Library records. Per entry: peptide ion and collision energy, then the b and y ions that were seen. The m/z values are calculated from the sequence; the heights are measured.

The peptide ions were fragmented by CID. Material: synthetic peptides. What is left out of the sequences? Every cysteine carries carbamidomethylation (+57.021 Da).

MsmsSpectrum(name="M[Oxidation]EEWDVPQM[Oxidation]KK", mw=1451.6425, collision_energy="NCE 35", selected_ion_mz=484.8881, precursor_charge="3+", moz=[147.113,211.625,275.208,275.655,277.085,324.181,373.715,406.128,422.243,431.229,524.268,550.302,588.790,592.207,647.354,653.311,653.776,707.234,746.423,806.303,861.450,903.355,1031.414,1047.529,1178.449], abundance=[1,1,1,1,3,19,100,5,1,5,10,2,24,1,14,10,10,26,1,2,1,1,1,1,1], label=["y1","y3++","y2","y4++","b2","y5++","y6++","b3","y3","y7++","y8++","y4","y9++","b4","y5","y10++","b10++","b5","y6","b6","y7","b7","b8","y8","b9"])

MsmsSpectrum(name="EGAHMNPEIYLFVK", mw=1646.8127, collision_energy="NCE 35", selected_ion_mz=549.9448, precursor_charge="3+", moz=[187.071,197.128,198.087,246.181,258.108,320.629,335.202,369.155,391.744,393.250,395.167,433.677,456.265,490.219,504.792,506.334,526.208,561.813,571.750,627.334,628.292,640.251,669.397,695.863,731.382,737.304,751.361,759.892,782.481,866.346,911.524,979.430,1008.576,1253.660], abundance=[7,2,1,6,2,1,17,5,19,15,3,45,11,51,36,33,9,1,11,6,15,13,100,21,12,7,14,7,90,13,1,3,2,1], label=["b2","y3++","b4++","y2","b3","b6++","y5++","b7++","y6++","y3","b4","b8++","y7++","b9++","y8++","y4","b5","y9++","b10++","y10++","b11++","b6","y5","y11++","y12++","b7","b13++","y13++","y6","b8","y7","b9","y8","y10"])

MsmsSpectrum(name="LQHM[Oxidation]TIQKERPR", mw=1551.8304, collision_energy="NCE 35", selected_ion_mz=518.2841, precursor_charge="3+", moz=[175.119,190.108,214.640,242.150,263.626,272.172,279.161,314.150,343.209,370.692,379.209,407.238,428.273,463.780,498.768,514.304,526.244,563.290,587.822,627.292,641.340,656.351,685.410,689.867,720.380,740.376,813.469,868.435,996.530,1027.601,1125.572], abundance=[1,1,1,9,1,1,1,1,1,1,4,2,2,2,4,1,1,1,18,1,1,100,1,1,3,1,1,1,1,1,1], label=["y1","b3++","y3++","b2","b4++","y2","y4++","b5++","y5++","b6++","b3","y6++","y3","y7++","b8++","y8++","b4","b9++","y9++","b5","b10++","y10++","y5","b11++","y11++","b6","y6","b7","b8","y8","b9"])

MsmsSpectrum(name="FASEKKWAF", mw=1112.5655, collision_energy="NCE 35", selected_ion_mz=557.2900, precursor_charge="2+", moz=[166.086,219.113,237.123,276.152,282.145,306.145,340.200,346.192,404.721,423.203,435.187,439.232,448.237,474.751,483.756,551.298,563.282,679.393,691.377,808.435,877.457,895.467,948.494,966.504], abundance=[6,23,8,1,1,5,2,1,1,4,7,14,100,58,68,8,4,26,11,9,20,41,9,4], label=["y1","b2","y2","y4++","b5++","b3","y5++","b6++","y6++","y3","b4","b7++","y7++","b8++","y8++","y4","b5","y5","b6","y6","b7","y7","b8","y8"])

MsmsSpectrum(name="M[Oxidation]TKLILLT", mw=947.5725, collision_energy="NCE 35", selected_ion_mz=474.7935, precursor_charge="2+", moz=[233.150,249.090,346.234,358.722,377.185,401.276,415.264,459.318,490.269,572.402,603.353,700.497,716.438,801.544,829.522], abundance=[11,1,4,7,1,23,100,1,1,1,8,1,47,1,42], label=["y2","b2","y3","b6++","b3","y7++","b7++","y4","b4","y5","b5","y6","b6","y7","b7"])

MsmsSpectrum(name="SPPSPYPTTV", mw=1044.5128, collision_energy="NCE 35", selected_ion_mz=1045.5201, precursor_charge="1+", moz=[320.182,369.177,417.234,466.230,580.298,629.293,677.350,726.346,764.383,827.393,861.435,928.441,958.488], abundance=[1,2,46,2,4,55,100,5,7,11,73,23,39], label=["y3","b4","y4","b5","y5","b6","y6","b7","y7","b8","y8","b9","y9"])

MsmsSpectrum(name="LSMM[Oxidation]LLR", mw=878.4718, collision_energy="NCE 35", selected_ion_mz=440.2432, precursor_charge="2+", moz=[175.119,201.123,274.665,288.203,332.164,340.185,383.701,401.287,479.199,548.323,592.283,679.363,705.367,766.395], abundance=[18,24,1,20,2,87,14,19,10,34,9,100,15,50], label=["y1","b2","y4++","y2","b3","y5++","y6++","y3","b4","y4","b5","y5","b6","y6"])

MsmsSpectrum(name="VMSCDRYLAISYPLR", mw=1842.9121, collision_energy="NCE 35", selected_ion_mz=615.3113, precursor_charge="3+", moz=[175.119,193.132,231.116,288.203,318.148,318.179,374.721,375.157,385.256,410.240,456.689,466.782,478.179,513.231,548.313,548.319,548.749,593.206,605.291,626.364,635.351,648.807,730.339,748.435,749.307,763.893,807.409,819.472,835.407,872.929,912.370,932.556,1025.454,1095.620,1096.491,1209.575,1296.608,1366.748], abundance=[1,1,4,3,2,2,14,14,36,4,4,3,3,22,85,85,85,19,54,4,100,31,14,36,14,4,89,28,3,5,3,2,6,1,19,2,1,1], label=["y1","y3++","b2","y2","b3","y5++","y6++","b6++","y3","y7++","b7++","y8++","b4","b8++","y9++","y4","b9++","b5","b10++","y10++","y5","b11++","b12++","y6","b6","y12++","y13++","y7","b14++","y14++","b7","y8","b8","y9","b9","b10","b11","y11"])

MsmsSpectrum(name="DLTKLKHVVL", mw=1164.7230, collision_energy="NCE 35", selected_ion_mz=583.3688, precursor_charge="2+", moz=[229.118,231.170,286.176,298.200,330.166,330.239,350.224,418.753,418.789,458.261,467.298,468.287,517.821,525.855,571.345,595.393,699.440,708.477,836.499,836.572,935.567,937.619,1034.636,1050.703], abundance=[6,8,1,1,8,8,1,5,5,6,14,37,100,24,9,6,9,14,7,7,20,6,1,1], label=["b2","y2","b5++","y5++","b3","y3","b6++","b7++","y7++","b4","y4","b8++","b9++","y9++","b5","y5","b6","y6","b7","y7","b8","y8","b9","y9"])

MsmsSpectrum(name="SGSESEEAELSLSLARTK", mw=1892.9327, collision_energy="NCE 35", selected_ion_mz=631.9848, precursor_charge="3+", moz=[202.634,232.093,238.153,248.160,338.211,361.135,438.269,448.167,475.299,494.811,559.332,577.210,588.383,594.851,659.372,675.415,706.253,723.894,767.410,777.290,788.499,823.897,831.931,875.447,875.531,903.958,906.332,988.615,1106.448,1117.658,1188.695,1306.564], abundance=[1,6,1,1,1,7,2,4,4,2,10,5,8,15,30,6,2,56,100,2,3,9,83,97,97,21,1,2,1,2,1,1], label=["y3++","b3","y4++","y2","y6++","b4","y8++","b5","y4","y9++","y10++","b6","y5","y11++","y12++","y6","b7","y13++","y14++","b8","y7","b16++","y15++","y16++","y8","y17++","b9","y9","b11","y10","y11","b13"])